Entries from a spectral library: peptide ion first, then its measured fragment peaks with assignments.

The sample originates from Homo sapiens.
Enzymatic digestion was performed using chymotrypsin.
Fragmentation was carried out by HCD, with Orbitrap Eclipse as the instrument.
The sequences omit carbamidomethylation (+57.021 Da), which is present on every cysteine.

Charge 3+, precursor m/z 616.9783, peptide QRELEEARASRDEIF
{120.080, 12.37} (immonium F)
{129.101, 12.38}
{136.075, 9.42}
{165.054, 6.26}
{166.086, 19.01} (y1)
{181.559, 6.76}
{182.080, 8.98}
{268.139, 4.31} (b2-NH3)
{329.176, 5.85}
{380.157, 4.89}
{393.696, 5.49}
{414.209, 4.96} (b3)
{444.766, 8.69}
{457.246, 4.82}
{459.244, 8.46}
{481.242, 25.62}
{506.763, 6.74} (b8++)
{514.925, 17.50}
{518.253, 7.17}
{518.584, 8.17}
{524.259, 25.22} (y9-NH3++)
{527.289, 4.57} (b4)
{530.261, 6.04}
{530.596, 8.39}
{532.777, 100.00} (y9++)
{552.622, 7.32}
{561.952, 13.89}
{562.284, 16.59}
{567.955, 52.03}
{597.299, 22.06} (y10++)
{605.299, 15.15}
{610.974, 57.89} (precursor-H2O+++)
{611.307, 95.63} (precursor-NH3+++)
{640.313, 5.75}
{655.340, 5.33} (b11-NH3++)
{656.334, 16.78} (b5)
{661.371, 7.34}
{661.819, 7.72} (y11++)
{669.872, 6.33}
{673.329, 5.87}
{674.330, 6.83}
{703.836, 5.72}
{704.344, 8.64}
{712.846, 22.63} (b12-NH3++)
{713.348, 23.05} (b12-NH3++ M+1)
{718.360, 11.99} (y12++)
{718.861, 12.18} (y12++ M+1)
{735.381, 18.12}
{735.881, 19.03}
{757.380, 9.12} (a6)
{763.377, 11.36}
{766.378, 4.19} (y6)
{767.368, 10.87} (b6-H2O)
{768.361, 19.23}
{771.416, 4.63}
{773.875, 6.40} (y13-H2O++)
{777.368, 45.16} (b13-NH3++)
{782.884, 18.23} (y13++)
{784.914, 19.77}
{785.387, 51.48} (b6)
{833.908, 10.61} (b14-NH3++)
{834.429, 12.74}
{837.409, 13.50} (y7)
{852.425, 5.58} (y14-NH3++)
How sure: firm, 99%

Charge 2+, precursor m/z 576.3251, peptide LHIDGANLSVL
{120.080, 28.42}
{129.102, 30.20}
{132.101, 12.77} (y1)
{136.075, 49.00}
{157.133, 21.17}
{165.054, 49.88}
{166.086, 34.47}
{181.562, 30.20}
{182.081, 100.00}
{183.112, 8.39}
{185.128, 31.62}
{187.106, 7.77}
{188.071, 14.56}
{197.129, 9.44}
{201.123, 9.71}
{217.134, 11.33}
{220.108, 7.35}
{228.134, 12.76}
{231.170, 15.62} (y2)
{237.134, 20.92}
{251.150, 21.92} (b2)
{263.142, 7.64}
{295.165, 31.15}
{331.126, 8.28}
{332.129, 8.57}
{364.236, 7.71} (b3)
{400.224, 7.26}
{426.193, 8.25}
{430.195, 12.87}
{443.725, 17.85}
{444.212, 21.59}
{452.241, 13.28} (b9-H2O++)
{479.262, 9.49} (b4)
{497.233, 7.09}
{526.271, 8.37}
{543.281, 9.75}
{558.257, 9.16}
{579.323, 7.93} (a6)
{607.318, 19.98} (b6)
{614.315, 11.67}
{615.317, 14.79}
{628.331, 38.50}
{629.335, 42.43}
{671.334, 22.30}
{683.923, 7.47}
{699.399, 8.16}
{700.408, 11.65}
{709.389, 8.70}
{710.389, 19.14}
{721.362, 64.06} (b7)
{725.369, 8.95}
{727.406, 19.43}
{728.404, 23.68}
{742.374, 8.97}
{743.379, 9.39}
{744.407, 7.34}
{745.430, 10.02}
{834.448, 12.84} (b8)
{837.441, 7.42}
{838.445, 18.04}
{855.460, 11.99}
{856.460, 31.32}
{903.468, 64.94} (b9-H2O)
{921.478, 20.69} (b9)
How sure: firm, 99%

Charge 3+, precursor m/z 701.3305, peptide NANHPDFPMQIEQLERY
{120.081, 8.30} (immonium F)
{129.102, 4.85}
{136.075, 4.83} (immonium Y)
{181.568, 6.26}
{197.128, 5.11}
{200.140, 6.57}
{201.105, 4.74} (PM-CO internal)
{205.097, 5.90}
{214.155, 4.86} (QI-CO internal)
{215.139, 4.63} (IE-CO internal)
{228.134, 26.86}
{229.099, 4.15} (PM internal)
{240.098, 5.37}
{242.149, 4.51} (QI internal)
{243.134, 5.62} (IE internal)
{246.127, 4.26}
{270.181, 4.20}
{271.176, 7.75}
{299.171, 54.35}
{304.164, 8.11}
{338.182, 16.67} (y2)
{357.160, 14.93} (PMQ internal)
{371.193, 5.94} (QIE internal)
{381.216, 4.22}
{384.675, 5.84}
{398.240, 51.07}
{398.672, 5.00} (b7++)
{409.197, 6.34} (a4)
{433.199, 4.10}
{437.189, 18.68} (b4)
{438.687, 7.32} (b8-NH3++)
{447.199, 23.02} (b8++)
{467.225, 22.00} (y3)
{480.285, 3.92}
{497.308, 11.99}
{512.720, 7.09} (b9++)
{530.776, 6.13} (y8-H2O++)
{576.749, 7.09} (b10++)
{580.309, 28.32} (y4)
{649.270, 12.93} (b6)
{656.336, 6.13}
{674.347, 5.47}
{690.359, 4.55} (y5-H2O)
{691.344, 8.67} (y5-NH3)
{708.368, 41.60} (y5)
{768.345, 17.81} (a7)
{779.316, 9.11} (b7-NH3)
{787.431, 5.84}
{796.337, 100.00} (b7)
{802.372, 4.87}
{819.399, 11.52} (y6-H2O)
{837.410, 85.84} (y6)
{893.401, 4.14}
{950.494, 55.03} (y7)
{996.434, 5.70} (a9)
{1007.411, 4.34} (b9-NH3)
{1024.430, 36.77} (b9)
{1060.544, 5.26} (y8-H2O)
{1061.530, 14.50} (y8-NH3)
{1078.549, 25.37} (y8)
{1136.474, 3.69}
{1152.488, 36.89} (b10)
{1209.595, 6.65} (y9)
{1265.584, 4.58} (b11)
How sure: firm, 99%

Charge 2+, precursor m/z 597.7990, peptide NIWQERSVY
{120.081, 15.94}
{129.102, 20.00}
{136.076, 12.30} (immonium Y)
{155.081, 11.69}
{155.118, 6.29}
{157.134, 6.00}
{159.091, 11.69} (immonium W)
{166.086, 14.11}
{171.113, 5.80}
{178.053, 5.04}
{181.563, 4.69}
{182.081, 8.05} (y1)
{183.112, 6.95}
{185.128, 18.60}
{200.139, 41.43} (a2)
{201.123, 4.03}
{203.121, 5.48}
{226.155, 5.13}
{228.134, 10.26} (b2)
{229.093, 5.44}
{229.118, 6.31}
{231.116, 4.93}
{232.075, 4.21}
{232.125, 4.60}
{239.175, 3.85}
{246.081, 3.77}
{254.150, 18.29}
{284.197, 16.98}
{313.121, 6.56}
{329.182, 100.00}
{342.203, 6.56}
{374.202, 4.71}
{379.223, 4.59}
{424.256, 4.90}
{523.317, 5.84}
{524.286, 5.65} (y4)
{569.352, 7.01}
{609.333, 10.16}
{610.338, 10.99}
{614.323, 7.14}
{649.318, 4.06}
{653.325, 8.03} (y5)
{684.323, 4.49}
{740.367, 32.32}
{746.386, 6.16}
{747.390, 6.93}
{758.390, 3.78}
{764.355, 4.21} (y6-NH3)
{764.852, 12.82}
{781.381, 19.20} (y6)
{788.432, 3.74}
{800.390, 4.06}
{818.428, 5.84}
{853.449, 4.05}
{858.392, 9.24}
{859.394, 17.94}
{948.466, 7.44}
{967.459, 53.52} (y7)
{983.465, 4.61}
{1015.517, 3.76}
{1043.515, 5.79}
{1044.520, 6.73}
{1090.528, 7.75}
{1169.532, 7.84}
How sure: firm, 99%

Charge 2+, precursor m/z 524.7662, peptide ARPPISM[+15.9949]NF
{120.080, 71.08} (immonium F)
{129.102, 100.00}
{132.102, 8.89}
{136.075, 30.06}
{145.096, 9.26}
{156.076, 33.36}
{166.086, 59.15} (y1)
{181.558, 47.16}
{181.577, 14.04}
{186.123, 11.15}
{187.143, 25.36}
{188.071, 9.41}
{200.139, 26.65}
{211.118, 58.91} (b2-NH3)
{215.138, 11.26}
{219.133, 10.02}
{223.107, 63.80}
{228.144, 41.33} (b2)
{230.113, 74.41}
{235.076, 7.75}
{237.133, 12.71}
{242.186, 8.99}
{245.095, 8.00}
{246.075, 12.34}
{246.125, 11.73}
{251.102, 11.13}
{251.149, 9.97}
{253.116, 16.68}
{263.102, 10.16} (y2-NH3)
{274.121, 12.31}
{280.127, 9.86} (y2)
{319.142, 10.51}
{340.188, 12.18}
{347.227, 12.16}
{350.102, 8.94}
{351.177, 8.33}
{361.718, 10.77}
{363.203, 12.11}
{399.224, 9.10}
{443.260, 9.93}
{507.340, 34.29} (a5)
{535.334, 51.94} (b5)
{544.296, 10.63}
{593.303, 9.18}
{604.359, 11.39} (b6-H2O)
{622.365, 28.59} (b6)
{657.293, 9.10}
{661.282, 10.32}
{677.406, 23.72}
{685.398, 8.32}
{686.406, 22.92}
{740.378, 9.76}
{757.388, 21.24} (y7-CH4SO)
{769.401, 32.61} (b7)
{773.353, 13.25}
{775.362, 10.73}
{797.439, 11.43}
{819.443, 9.33} (b8-CH4SO)
{820.430, 16.70}
{821.387, 27.08} (y7)
{849.467, 11.83}
{883.441, 10.51} (b8)
{884.436, 36.86}
{934.400, 9.08}
How sure: firm, 99%

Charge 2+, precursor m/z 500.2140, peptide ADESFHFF
{120.080, 81.60} (immonium F)
{129.101, 71.13}
{132.101, 60.60}
{133.042, 17.93}
{136.075, 18.14}
{141.065, 83.22}
{156.076, 21.34}
{159.076, 100.00} (a2)
{159.091, 18.90}
{166.085, 47.85} (y1)
{169.133, 23.02}
{171.112, 23.13}
{185.091, 16.10}
{187.071, 91.16} (b2)
{197.127, 21.41}
{199.179, 22.85}
{200.138, 36.12}
{201.122, 26.69}
{213.086, 36.80}
{215.139, 16.99}
{217.081, 20.19}
{227.175, 18.79}
{228.133, 30.35}
{245.076, 21.80}
{257.139, 18.16}
{263.138, 47.56}
{285.134, 61.35}
{287.172, 24.63}
{288.173, 27.99}
{296.197, 33.68}
{300.118, 32.17}
{301.121, 35.83}
{313.154, 17.54} (y2)
{313.234, 21.90}
{354.154, 17.78} (SFH-H2O internal)
{364.229, 24.90}
{369.178, 16.11}
{372.165, 66.25} (SFH internal)
{385.219, 54.75}
{387.202, 28.06}
{413.219, 17.80}
{428.262, 75.49}
{432.201, 25.65} (y3-H2O)
{450.212, 68.14} (y3)
{455.204, 25.23}
{472.264, 19.26}
{473.212, 19.36}
{482.242, 55.33}
{483.203, 39.24}
{519.235, 24.66} (SFHF internal)
{550.225, 86.61}
{573.278, 16.81}
{588.239, 17.52}
{597.282, 17.43} (y4)
{616.236, 23.07}
{648.278, 25.34}
{684.312, 37.94} (y5)
{726.446, 21.91}
{727.451, 51.04}
{736.310, 38.00}
{754.396, 26.15}
{795.343, 24.67} (y6-H2O)
{813.356, 27.94} (y6)
{928.378, 28.79} (y7)
How sure: firm, 99%